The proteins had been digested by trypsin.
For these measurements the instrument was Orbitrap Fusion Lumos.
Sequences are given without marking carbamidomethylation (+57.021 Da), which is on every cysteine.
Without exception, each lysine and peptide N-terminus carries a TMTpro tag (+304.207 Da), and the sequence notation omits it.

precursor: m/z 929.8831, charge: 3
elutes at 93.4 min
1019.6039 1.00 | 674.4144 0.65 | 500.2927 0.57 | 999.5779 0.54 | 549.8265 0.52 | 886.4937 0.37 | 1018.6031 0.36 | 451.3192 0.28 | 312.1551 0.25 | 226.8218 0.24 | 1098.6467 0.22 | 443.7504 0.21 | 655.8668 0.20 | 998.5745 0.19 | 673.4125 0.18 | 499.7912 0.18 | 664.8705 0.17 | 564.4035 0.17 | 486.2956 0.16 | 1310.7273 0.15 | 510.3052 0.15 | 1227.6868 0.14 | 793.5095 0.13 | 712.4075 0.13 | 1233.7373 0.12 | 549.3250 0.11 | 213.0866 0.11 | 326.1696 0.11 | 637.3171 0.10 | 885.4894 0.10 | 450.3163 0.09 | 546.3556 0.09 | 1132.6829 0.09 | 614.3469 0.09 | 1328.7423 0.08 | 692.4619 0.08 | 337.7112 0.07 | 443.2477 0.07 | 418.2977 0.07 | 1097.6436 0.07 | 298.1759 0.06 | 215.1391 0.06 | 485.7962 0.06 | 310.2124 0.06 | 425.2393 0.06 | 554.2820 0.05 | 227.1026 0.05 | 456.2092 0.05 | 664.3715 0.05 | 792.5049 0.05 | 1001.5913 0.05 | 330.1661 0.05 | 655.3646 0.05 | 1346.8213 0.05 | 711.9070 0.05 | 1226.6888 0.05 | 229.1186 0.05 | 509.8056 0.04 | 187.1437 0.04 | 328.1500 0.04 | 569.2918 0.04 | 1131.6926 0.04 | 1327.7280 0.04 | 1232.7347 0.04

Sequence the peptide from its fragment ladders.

Precursor m/z 929.8831 at 3+ works out to 2786.627 Da neutral mass.

With water plus a proton (19.018) as the starting point, the y ladder from the C-terminus reads:
y1 451.3192: +432.3014 = K(+304.21)
y2 564.4035: +113.0843 = L/I
y3 692.4619: +128.0584 = Q
y4 793.5095: +101.0476 = T
y6 1019.6039: +226.0944 = possibly E + P (order not shown)
y7 1132.6829: +113.0790 = L/I
y8 1233.7373: +101.0544 = T
y9 1346.8213: +113.0840 = L/I
MH+ minus the last y ion: 1440.81 = a gap of unknown composition

b ladder as read from the N-terminus, with a proton (1.007) as the base:
b1 418.2977: +417.2904 = L/I with the terminal +304.21
b2 546.3556: +128.0579 = Q
b3 674.4144: +128.0588 = Q
b5 886.4937: +212.0793 = possibly D + P (order not shown)
b6 999.5779: +113.0842 = L/I
b7 1098.6467: +99.0688 = V
b8 1227.6868: +129.0401 = E
b9 1328.7423: +101.0555 = T

Across the two ladders, b 1328.7423 to the complement of y 1346.8213: 113.08 = L/I

Together the steps give LQQ[gap 212.0793]LVETLLTL[gap 226.0944]TQLK, with each open stretch written as its mass. Any L could be I.

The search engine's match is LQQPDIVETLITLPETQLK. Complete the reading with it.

Gap 212.0793 -> PD (212.080)
Gap 226.0944 -> PE (226.095)
Total: 2786.629 Da calculated, 2786.627 Da from the precursor.

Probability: 99%
Fragment ions: 1019.6039 [y6], 674.4144 [b3], 999.5779 [b6], 886.4937 [b5], 451.3192 [y1], 312.1551 [int(VET-H2O)], 1098.6467 [b7], 564.4035 [y2], 1310.7273 [b9-H2O], 510.3052 [y6^2], 1227.6868 [b8], 793.5095 [y4], 1233.7373 [y8], 213.0866 [int(PD)], 326.1696 [int(PDI)], 546.3556 [b2], 1132.6829 [y7], 1328.7423 [b9], 692.4619 [y3], 443.2477 [int(IVET)], 418.2977 [b1], 215.1391 [int(TL)], 425.2393 [int(PDIV)], 554.2820 [int(PDIVE)], 227.1026 [int(PE)], 456.2092 [int(PETQ)], 1001.5913 [y6-H2O], 330.1661 [int(VET)], 1346.8213 [y9], 229.1186 [int(DI)], 187.1437 [int(TL-CO)], 328.1500 [int(PET)], 569.2918 [int(PETQL)]